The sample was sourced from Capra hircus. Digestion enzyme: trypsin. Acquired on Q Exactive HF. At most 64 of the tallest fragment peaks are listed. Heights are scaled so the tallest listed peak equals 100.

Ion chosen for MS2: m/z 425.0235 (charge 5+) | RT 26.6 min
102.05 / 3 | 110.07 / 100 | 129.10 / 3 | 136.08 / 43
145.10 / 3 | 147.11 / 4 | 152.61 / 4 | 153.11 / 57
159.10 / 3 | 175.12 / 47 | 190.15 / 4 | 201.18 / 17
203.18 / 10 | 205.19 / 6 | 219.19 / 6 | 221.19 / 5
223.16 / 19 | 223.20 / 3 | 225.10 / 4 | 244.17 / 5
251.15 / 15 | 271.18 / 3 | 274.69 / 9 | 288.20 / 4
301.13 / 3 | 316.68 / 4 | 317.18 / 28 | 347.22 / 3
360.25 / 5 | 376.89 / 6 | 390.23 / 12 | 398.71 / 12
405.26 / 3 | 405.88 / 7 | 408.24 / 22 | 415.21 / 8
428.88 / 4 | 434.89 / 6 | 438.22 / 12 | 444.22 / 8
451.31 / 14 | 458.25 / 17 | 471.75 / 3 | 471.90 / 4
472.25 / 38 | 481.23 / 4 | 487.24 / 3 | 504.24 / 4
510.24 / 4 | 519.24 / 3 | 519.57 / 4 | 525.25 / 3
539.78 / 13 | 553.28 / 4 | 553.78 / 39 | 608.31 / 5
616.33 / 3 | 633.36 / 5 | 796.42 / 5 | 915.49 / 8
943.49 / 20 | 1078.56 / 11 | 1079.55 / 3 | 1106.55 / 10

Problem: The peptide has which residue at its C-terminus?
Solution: Lysine, i.e. K.

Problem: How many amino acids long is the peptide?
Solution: It has 12 residues.

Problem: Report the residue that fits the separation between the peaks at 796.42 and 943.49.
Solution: Difference 147.07, in line with phenylalanine (F) (residue mass 147.07).

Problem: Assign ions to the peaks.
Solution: 102.05 -> Imm-E, 110.07 -> Imm-H, 136.08 -> Imm-Y, 225.10 -> internal HS, 274.69 -> y2^2, 301.13 -> internal YH, 317.18 -> b3^2, 398.71 -> b4^2, 415.21 -> b7^3, 444.22 -> b8^3, 451.31 -> y1, 472.25 -> b5^2, 487.24 -> b9^3, 525.25 -> b10^3, 553.78 -> b6^2, 616.33 -> b3-17, 633.36 -> b3, 796.42 -> b4, 915.49 -> a5, 943.49 -> b5, 1106.55 -> b6

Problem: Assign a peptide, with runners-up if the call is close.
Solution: [iTRAQ8plex]-RGDYFYHSENPK[iTRAQ8plex]
Confidence: 99%